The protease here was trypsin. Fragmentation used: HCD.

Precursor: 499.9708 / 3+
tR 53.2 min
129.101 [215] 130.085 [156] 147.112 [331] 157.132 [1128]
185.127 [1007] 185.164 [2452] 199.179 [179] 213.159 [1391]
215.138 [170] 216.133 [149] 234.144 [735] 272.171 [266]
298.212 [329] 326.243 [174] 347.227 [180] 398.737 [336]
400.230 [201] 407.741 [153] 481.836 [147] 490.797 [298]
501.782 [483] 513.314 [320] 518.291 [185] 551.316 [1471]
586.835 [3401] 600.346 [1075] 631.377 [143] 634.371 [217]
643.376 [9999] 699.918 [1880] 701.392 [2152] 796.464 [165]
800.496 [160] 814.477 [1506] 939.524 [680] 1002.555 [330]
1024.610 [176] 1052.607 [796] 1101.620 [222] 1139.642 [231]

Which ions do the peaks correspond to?
y1 at 147.112, y2 at 234.144, y3 at 347.227, y7 at 800.496, y9 at 1002.555, y9(2+) at 501.782, y10 at 1101.620, y10(2+) at 551.316, y11(2+) at 586.835, y12(2+) at 643.376, y13(2+) at 699.918, b2 at 213.159, b3 at 326.243, b10 at 1052.607, y1-18 at 129.101, y1-17 at 130.085, y2-18 at 216.133, y4-17(2+) at 215.138, y12-18(2+) at 634.371, b10-17(2+) at 518.291, a2 at 185.164, a10 at 1024.610, int LA-28 at 157.132, int LA at 185.127, int LLA at 298.212

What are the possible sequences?
VLLAVSDRPTVISK, probability 0.99

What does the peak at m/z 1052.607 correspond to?
The peak at m/z 1052.607 is the ion b10, which here means the first 10 residues (VLLAVSDRPT), charge 1+.

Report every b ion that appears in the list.
b2, b3 and b10.

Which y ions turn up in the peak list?
y1, y2, y3, y7, y9, y10, y11, y12 and y13.

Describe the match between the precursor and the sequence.
m/z calculated: 499.9715. Resulting error: -1.4 ppm.